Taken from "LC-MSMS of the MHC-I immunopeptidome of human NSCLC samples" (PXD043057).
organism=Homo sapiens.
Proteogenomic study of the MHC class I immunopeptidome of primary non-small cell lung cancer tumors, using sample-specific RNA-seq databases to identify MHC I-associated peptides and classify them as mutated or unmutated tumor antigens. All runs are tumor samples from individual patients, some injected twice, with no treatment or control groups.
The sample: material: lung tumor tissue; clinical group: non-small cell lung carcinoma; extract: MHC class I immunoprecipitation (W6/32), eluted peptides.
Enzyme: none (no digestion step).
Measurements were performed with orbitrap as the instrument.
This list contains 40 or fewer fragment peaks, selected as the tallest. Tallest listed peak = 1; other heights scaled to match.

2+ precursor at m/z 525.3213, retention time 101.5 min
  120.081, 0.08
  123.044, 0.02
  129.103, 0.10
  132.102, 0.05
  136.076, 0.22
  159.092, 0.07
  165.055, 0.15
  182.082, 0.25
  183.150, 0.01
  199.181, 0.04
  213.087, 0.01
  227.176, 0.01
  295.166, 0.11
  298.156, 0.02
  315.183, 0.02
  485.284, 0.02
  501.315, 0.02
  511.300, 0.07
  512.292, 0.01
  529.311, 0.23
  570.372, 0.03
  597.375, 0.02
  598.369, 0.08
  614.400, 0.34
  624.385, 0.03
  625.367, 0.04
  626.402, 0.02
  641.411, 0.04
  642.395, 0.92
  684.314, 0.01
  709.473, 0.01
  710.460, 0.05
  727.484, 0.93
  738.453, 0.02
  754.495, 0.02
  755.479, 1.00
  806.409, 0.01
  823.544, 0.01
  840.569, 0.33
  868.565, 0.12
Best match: RIASTLLLY
Confidence: near certain
Mods: none
Formula: C49H84N12O13
Calculated monoisotopic mass: 1048.6281 Da
Backbone bonds with an ion: 4 of 8
Precursor neutral mass: 1048.628 Da
What each peak is: 136.076 (immonium Y), 182.082 (y1), 199.181 (internal LL-CO), 227.176 (internal LL), 295.166 (y2), 501.315 (a5), 511.300 (b5-H2O), 529.311 (b5), 614.400 (a6), 624.385 (b6-H2O), 625.367 (b6-NH3), 642.395 (b6), 727.484 (a7), 738.453 (b7-NH3), 755.479 (b7), 840.569 (a8), 868.565 (b8)